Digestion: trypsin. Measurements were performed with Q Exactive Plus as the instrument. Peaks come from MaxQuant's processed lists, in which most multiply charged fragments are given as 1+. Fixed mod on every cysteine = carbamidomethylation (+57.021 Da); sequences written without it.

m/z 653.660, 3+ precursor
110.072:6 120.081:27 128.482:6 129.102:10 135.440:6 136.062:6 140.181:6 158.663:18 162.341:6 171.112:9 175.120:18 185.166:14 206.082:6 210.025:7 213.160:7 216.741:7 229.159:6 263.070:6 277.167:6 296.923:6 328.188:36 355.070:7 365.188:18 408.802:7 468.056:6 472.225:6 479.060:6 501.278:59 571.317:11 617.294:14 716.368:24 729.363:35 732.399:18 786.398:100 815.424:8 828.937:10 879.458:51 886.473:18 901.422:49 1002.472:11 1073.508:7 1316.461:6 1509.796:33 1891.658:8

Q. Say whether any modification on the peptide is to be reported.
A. Yes, as follows: oxidation on M1.

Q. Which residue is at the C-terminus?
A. R = arginine.

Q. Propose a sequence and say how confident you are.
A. M(+15.99)DGAILVVAATDGPMPQTR
Chance of being right: 0.99

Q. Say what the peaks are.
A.
ion	m/z
y1	175.120
y4	501.278
y6	729.363
y6²⁺	365.188
y7	786.398
y8	901.422
y9	1002.472
y10	1073.508
b2	263.070
b6	617.294
b7	716.368
b8	815.424
b9	886.473
int. VA	171.112
int. LV-CO	185.166
int. LV	213.160